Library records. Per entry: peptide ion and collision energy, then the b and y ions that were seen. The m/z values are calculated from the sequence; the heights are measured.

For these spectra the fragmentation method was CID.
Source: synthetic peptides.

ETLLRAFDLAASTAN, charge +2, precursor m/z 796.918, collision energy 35
305.146 70 y3
392.178 245 y4
463.215 315 y5
534.252 280 y6
565.814 140 b10^2+
601.332 508 b11^2+
613.367 193 b5
625.330 35 y12^2+
644.848 140 b12^2+
647.336 175 y7
681.872 70 y13^2+
684.404 158 b6
695.372 123 b13^2+
730.891 280 b14^2+
762.363 175 y8
831.472 298 b7
909.431 53 y9
946.499 298 b8
980.468 70 y10
1059.583 719 b9
1130.620 999 b10
1136.569 70 y11
1201.658 981 b11
1249.654 35 y12
1288.690 298 b12
1389.737 175 b13
1460.774 35 b14

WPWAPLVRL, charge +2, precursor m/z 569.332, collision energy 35
284.139 150 b2
288.203 50 y2
299.208 170 y5^2+
387.271 50 y3
427.766 100 y7^2+
470.219 160 b3
476.292 619 y8^2+
500.355 60 y4
503.785 190 b8^2+
541.256 330 b4
597.408 999 y5
638.309 20 b5
668.445 709 y6
751.393 20 b6
850.461 30 b7
854.525 579 y7
951.577 140 y8
1006.562 30 b8

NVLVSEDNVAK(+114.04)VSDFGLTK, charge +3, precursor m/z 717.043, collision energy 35
214.119 80 b2
327.203 270 b3
418.266 20 y4
426.271 130 b4
513.303 20 b5
554.803 100 y9^2+
565.334 60 y5
590.322 50 y10^2+
639.856 30 y11^2+
642.346 50 b6
680.361 70 y6
691.867 60 b12^2+
696.878 50 y12^2+
754.391 60 y13^2+
757.373 20 b7
767.393 180 y7
792.897 20 b14^2+
818.912 130 y14^2+
862.429 569 y15^2+
866.462 100 y8
871.416 10 b8
911.963 529 y16^2+
951.484 20 b17^2+
968.505 999 y17^2+
970.484 70 b9
1018.039 10 y18^2+
1041.521 30 b10
1179.637 20 y10

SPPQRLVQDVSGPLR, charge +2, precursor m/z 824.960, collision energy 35
385.256 10 y3
442.277 40 y4
511.275 10 b9^2+
529.309 50 y5
566.305 40 b5
620.362 20 y11^2+
628.378 999 y6
679.389 40 b6
681.362 10 b13^2+
732.918 230 y13^2+
737.904 10 b14^2+
743.405 60 y7
778.457 40 b7
781.444 80 y14^2+
871.463 40 y8
906.516 50 b8
970.532 60 y9
1021.543 929 b9
1083.616 100 y10
1120.611 80 b10
1207.643 50 b11
1264.664 50 b12
1367.775 10 y12
1474.801 60 b14

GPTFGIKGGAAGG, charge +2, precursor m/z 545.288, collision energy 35
204.098 63 y3
256.129 137 b3
275.135 21 y4
315.682 21 y8^2+
332.156 21 y5
389.178 116 y6
403.198 137 b4
408.224 21 b9^2+
417.727 95 y10^2+
443.743 95 b10^2+
460.219 515 b5
468.251 95 y11^2+
479.261 252 b11^2+
507.772 147 b12^2+
516.777 147 y12^2+
517.273 841 y7
573.303 315 b6
630.357 379 y8
687.378 999 y9
701.398 147 b7
758.420 42 b8
815.441 53 b9
834.447 452 y10
886.478 284 b10
935.495 147 y11
957.515 189 b11

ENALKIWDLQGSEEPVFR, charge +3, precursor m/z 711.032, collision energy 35
244.093 120 b2
259.658 60 y4^2+
315.130 20 b3
322.187 120 y2
324.179 10 y5^2+
388.701 40 y6^2+
421.256 70 y3
428.214 20 b4
432.217 70 y7^2+
460.727 100 y8^2+
518.309 999 y4
524.757 480 y9^2+
542.295 100 b9^2+
556.309 160 b5
581.299 380 y10^2+
606.325 230 b10^2+
634.835 90 b11^2+
638.812 529 y11^2+
647.351 619 y5
669.393 400 b6
678.351 230 b12^2+
731.852 929 y12^2+
742.873 160 b13^2+
776.394 340 y6
788.394 739 y13^2+
807.394 330 b14^2+
852.441 30 y14^2+
855.472 190 b7
855.920 100 b15^2+
863.426 320 y7
905.455 90 b16^2+
920.447 959 y8
944.502 350 y16^2+
970.499 110 b8
978.989 80 b17^2+
1001.523 50 y17^2+
1048.506 110 y9
1083.583 90 b9
1161.590 40 y10
1211.642 50 b10
1276.617 20 y11

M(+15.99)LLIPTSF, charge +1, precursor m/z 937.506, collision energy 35
261.127 10 b2
354.166 20 y3
374.211 320 b3
451.219 999 y4
487.295 460 b4
564.303 160 y5
584.348 10 b5
677.387 40 y6
685.395 40 b6
772.427 170 b7

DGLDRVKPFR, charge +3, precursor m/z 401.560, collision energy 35
173.056 77 b2
175.119 277 y1
210.124 215 y3^2+
274.171 31 y4^2+
286.140 46 b3
322.187 92 y2
323.705 92 y5^2+
328.672 46 b6^2+
392.719 169 b7^2+
419.240 999 y3
441.246 31 b8^2+
459.269 369 y7^2+
514.780 46 b9^2+
515.811 599 y8^2+
544.322 354 y9^2+
547.335 61 y4
557.268 77 b5
646.404 31 y5
656.336 154 b6
784.431 46 b7

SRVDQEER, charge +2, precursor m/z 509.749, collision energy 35
175.119 353 y1
244.140 176 b2
304.162 823 y2
343.209 59 b3
422.693 59 b7^2+
458.236 705 b4
466.233 118 y7^2+
561.263 529 y4
586.294 118 b5
676.290 176 y5
715.337 999 b6
775.358 235 y6
844.380 411 b7

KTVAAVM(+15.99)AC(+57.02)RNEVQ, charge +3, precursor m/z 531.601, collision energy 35
246.145 52 y2
359.202 65 b7^2+
394.720 26 b8^2+
403.185 13 y6^2+
471.293 39 b5
474.736 26 b9^2+
489.230 26 y4
512.221 39 y8^2+
552.786 65 b10^2+
561.755 26 y9^2+
570.361 52 b6
609.808 26 b11^2+
645.331 26 y5
674.329 337 b12^2+
717.396 26 b7
723.863 999 b13^2+
732.850 39 y13^2+
805.362 26 y6
876.399 39 y7

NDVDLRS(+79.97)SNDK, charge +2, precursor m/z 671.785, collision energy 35
230.077 110 b2
262.140 50 y2
315.610 50 y5^2+
329.146 140 b3
357.182 20 b6^2+
376.183 40 y3
444.173 190 b4
450.203 160 y7^2+
463.215 190 y4
484.198 30 b8^2+
507.716 270 y8^2+
541.219 40 b9^2+
557.257 539 b5
598.733 150 b10^2+
614.764 999 y10^2+
630.213 450 y5
713.358 130 b6
786.314 50 y6
880.356 50 b7
899.398 260 y7
967.388 20 b8
1014.425 180 y8
1081.431 30 b9
1196.458 150 b10

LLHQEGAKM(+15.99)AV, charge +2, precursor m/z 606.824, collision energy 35
227.175 20 b2
336.159 90 y3
364.234 140 b3
464.254 40 y4
492.293 50 b4
493.740 639 y9^2+
512.766 160 b9^2+
548.284 999 b10^2+
550.282 40 y10^2+
592.312 110 y6
621.336 120 b5
721.355 90 y7
749.394 120 b7
849.413 50 y8
877.489 180 b8
986.472 30 y9
1024.524 30 b9